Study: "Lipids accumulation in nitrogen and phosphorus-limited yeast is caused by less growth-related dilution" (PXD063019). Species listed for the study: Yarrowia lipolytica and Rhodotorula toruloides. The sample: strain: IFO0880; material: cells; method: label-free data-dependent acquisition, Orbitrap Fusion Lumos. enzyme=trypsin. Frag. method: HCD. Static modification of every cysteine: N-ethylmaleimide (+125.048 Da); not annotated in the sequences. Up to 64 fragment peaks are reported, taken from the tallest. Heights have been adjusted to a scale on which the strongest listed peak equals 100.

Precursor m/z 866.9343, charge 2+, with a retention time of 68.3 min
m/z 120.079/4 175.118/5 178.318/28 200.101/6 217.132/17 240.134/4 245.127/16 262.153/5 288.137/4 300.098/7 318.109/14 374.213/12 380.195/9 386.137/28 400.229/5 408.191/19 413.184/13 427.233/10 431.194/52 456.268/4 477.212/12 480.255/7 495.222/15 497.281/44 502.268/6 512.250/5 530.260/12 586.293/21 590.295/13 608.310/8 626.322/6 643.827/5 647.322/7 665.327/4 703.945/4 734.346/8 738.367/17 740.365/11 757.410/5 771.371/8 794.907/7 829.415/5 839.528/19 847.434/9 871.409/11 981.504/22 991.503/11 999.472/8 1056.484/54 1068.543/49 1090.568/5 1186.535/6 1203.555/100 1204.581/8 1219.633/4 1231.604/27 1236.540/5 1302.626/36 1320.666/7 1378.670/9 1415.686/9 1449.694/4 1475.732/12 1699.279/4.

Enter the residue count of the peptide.
17 residues in total.

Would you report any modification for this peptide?
No, nothing to report.

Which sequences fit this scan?
1. GSLPFYSIPGQPDAAGR (prob. 99%)

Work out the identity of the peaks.
175.118 y1
374.213 y4
586.293 y6
771.371 y8
981.504 y10
1068.543 y11
1231.604 y12
1378.670 y13
1475.732 y14
738.367 y14^2
794.907 y15^2
502.268 b5
665.327 b6
829.415 y16-H2O^2
240.134 b3-H2O
647.322 b6-H2O
734.346 b7-H2O
847.434 b8-H2O
200.101 AAG internal
408.191 PFY internal
495.222 PFYS internal
608.310 PFYSI internal
120.079 imm(F)

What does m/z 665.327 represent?
For m/z 665.327, the assignment is b6: the first 6 residues (GSLPFY), charge 1+.